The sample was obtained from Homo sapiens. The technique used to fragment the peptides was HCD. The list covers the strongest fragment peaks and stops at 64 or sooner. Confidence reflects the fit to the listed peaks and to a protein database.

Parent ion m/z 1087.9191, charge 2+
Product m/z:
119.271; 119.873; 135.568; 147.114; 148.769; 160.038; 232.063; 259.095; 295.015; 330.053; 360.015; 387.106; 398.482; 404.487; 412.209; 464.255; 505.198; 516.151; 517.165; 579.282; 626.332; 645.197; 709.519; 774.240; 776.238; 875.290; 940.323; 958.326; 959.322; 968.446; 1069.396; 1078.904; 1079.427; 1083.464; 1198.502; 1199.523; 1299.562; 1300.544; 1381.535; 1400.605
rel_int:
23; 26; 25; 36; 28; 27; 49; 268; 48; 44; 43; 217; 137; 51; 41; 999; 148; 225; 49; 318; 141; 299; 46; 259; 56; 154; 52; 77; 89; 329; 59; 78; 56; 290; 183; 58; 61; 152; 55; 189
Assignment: EEEEEETTDDPEYDPGYK
Confidence: high, 90%
Modified residues: none
Elemental formula: C91H127N19O43
Error: -4.5 ppm
Matched intensity: 52%
Cleavages seen: 9 of 17
Residues whose order the peaks leave open: P11-Y13, P15-Y17
Fragment annotation:
147.11	y1
259.10	b2
464.26	y4
505.20	internal-DPEY
579.28	y5
968.45	y8
1079.43	precursor-NH3 2+
1083.46	y9
1198.50	y10
1299.56	y11
1400.61	y12